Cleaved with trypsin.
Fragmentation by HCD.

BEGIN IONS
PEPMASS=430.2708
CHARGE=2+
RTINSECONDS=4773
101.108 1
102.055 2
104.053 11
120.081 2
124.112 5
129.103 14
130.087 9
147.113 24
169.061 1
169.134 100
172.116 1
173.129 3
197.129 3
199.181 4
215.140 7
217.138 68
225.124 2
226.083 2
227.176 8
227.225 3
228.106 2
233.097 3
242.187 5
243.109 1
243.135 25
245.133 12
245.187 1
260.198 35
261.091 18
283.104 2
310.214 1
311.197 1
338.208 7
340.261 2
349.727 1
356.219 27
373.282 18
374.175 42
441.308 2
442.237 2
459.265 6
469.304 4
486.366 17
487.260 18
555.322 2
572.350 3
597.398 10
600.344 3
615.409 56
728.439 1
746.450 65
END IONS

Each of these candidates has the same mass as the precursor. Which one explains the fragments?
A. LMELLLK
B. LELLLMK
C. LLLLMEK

LMELLLK, candidate A. Ion matches (b and y): 10 for A, 5 for B and 4 for C.

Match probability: 99%
Peak assignments: 101.108 is imm(K), 102.055 is imm(E), 104.053 is imm(M), 129.103 is y1-H2O, 130.087 is y1-NH3, 147.113 is y1, 199.181 is int LL-CO, 215.140 is int EL-CO, 217.138 is a2, 225.124 is int EL-H2O, 227.176 is int LL, 233.097 is int ME-CO, 242.187 is y2-H2O, 243.135 is int EL, 245.133 is b2, 260.198 is y2, 261.091 is int ME, 338.208 is int ELL-H2O, 340.261 is int LLL, 356.219 is int ELL, 373.282 is y3, 374.175 is b3, 459.265 is a4, 469.304 is int ELLL, 486.366 is y4, 487.260 is b4, 572.350 is a5, 597.398 is y5-H2O, 600.344 is b5, 615.409 is y5, 728.439 is y6-H2O, 746.450 is y6